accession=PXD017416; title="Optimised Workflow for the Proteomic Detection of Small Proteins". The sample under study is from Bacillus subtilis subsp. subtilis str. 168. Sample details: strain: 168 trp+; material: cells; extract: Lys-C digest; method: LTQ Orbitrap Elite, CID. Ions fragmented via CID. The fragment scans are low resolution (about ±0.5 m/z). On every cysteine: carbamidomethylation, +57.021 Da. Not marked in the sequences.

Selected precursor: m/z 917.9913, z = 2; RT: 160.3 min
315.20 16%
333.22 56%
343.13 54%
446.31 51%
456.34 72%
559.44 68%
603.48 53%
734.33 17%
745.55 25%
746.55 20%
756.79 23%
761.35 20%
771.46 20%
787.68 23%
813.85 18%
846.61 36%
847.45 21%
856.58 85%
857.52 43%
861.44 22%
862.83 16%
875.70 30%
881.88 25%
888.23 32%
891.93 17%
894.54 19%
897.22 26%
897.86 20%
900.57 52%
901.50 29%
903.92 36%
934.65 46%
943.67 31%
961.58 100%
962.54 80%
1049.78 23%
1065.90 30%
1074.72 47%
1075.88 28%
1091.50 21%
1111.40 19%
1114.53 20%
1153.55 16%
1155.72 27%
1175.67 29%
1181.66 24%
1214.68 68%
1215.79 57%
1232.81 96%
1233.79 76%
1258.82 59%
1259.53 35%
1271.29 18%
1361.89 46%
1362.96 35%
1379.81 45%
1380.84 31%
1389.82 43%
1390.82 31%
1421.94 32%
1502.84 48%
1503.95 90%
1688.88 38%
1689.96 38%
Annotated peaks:
a3	315.20
y2	333.22
b3	343.13
y3	446.31
b4	456.34
y4	559.44
b5	603.48
y5	745.55
b7	761.35
y6	846.61
y6 isotope	847.45
y7	961.58
y8	1074.72
y8 isotope	1075.88
y9	1175.67
y10	1232.81
y10 isotope	1233.79
y11	1379.81
y11 isotope	1380.84
b12	1389.82
b12 isotope	1390.82
b13	1502.84
b14	1688.88
b14 isotope	1689.96
Assignment: [Carbamyl]-GELLFGTIDTWLIWK, probability 0.90
Mass error: +0.8 ppm; Backbone bonds with an ion: 12 of 14; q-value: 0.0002; From protein: Glycerol kinase (glpK, P18157); Observed mass: 1833.968 Da; Order not shown by the fragments: G1-L3